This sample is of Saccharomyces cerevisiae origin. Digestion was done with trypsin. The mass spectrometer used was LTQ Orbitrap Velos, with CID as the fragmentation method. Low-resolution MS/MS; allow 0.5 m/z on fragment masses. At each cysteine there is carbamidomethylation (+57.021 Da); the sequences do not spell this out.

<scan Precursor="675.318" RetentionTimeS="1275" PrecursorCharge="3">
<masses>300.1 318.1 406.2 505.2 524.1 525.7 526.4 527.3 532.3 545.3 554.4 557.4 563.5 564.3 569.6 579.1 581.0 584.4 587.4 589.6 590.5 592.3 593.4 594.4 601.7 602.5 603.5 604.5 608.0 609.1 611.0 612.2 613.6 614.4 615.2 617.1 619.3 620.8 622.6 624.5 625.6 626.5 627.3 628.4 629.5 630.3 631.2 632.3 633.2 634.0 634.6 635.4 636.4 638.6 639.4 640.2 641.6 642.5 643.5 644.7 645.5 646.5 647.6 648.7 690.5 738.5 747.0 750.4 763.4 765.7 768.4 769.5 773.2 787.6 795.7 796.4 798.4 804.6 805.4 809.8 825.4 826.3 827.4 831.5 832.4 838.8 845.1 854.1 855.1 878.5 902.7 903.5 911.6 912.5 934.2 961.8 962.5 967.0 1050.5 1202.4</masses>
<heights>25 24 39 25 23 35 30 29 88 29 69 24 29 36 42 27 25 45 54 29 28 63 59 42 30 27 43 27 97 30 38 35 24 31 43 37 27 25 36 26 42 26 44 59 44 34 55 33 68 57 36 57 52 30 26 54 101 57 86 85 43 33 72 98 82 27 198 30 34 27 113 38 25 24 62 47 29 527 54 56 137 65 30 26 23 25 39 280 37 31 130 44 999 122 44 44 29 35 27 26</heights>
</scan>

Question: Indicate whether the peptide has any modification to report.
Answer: No.

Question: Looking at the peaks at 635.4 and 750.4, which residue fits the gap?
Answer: Here the gap is 115.0, a match for aspartate (D) with its residue mass of 115.0.

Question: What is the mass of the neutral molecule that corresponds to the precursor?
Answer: 2022.932 Da, obtained as 3 × (m/z − 1.00728).

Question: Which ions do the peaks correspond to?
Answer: y4 406.2, b5 or y10++ 532.3, y17+++ 608.0, y6 635.4, y18+++ 641.6, y13++ 690.5, y14++ 747.0, y7 750.4, y15++ 804.6, y16++ 854.1, y8 878.5, y17-H2O++ 902.7, y17++ 911.6

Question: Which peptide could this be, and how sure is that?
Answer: {"TTDVDLNSDGKKDNDTSAK": "very strong"}

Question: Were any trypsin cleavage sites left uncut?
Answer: 2 altogether: after K11 and K12.

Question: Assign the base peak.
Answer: m/z 911.6 = y17++; the last 17 residues (DVDLNSDGKKDNDTSAK), charge 2+.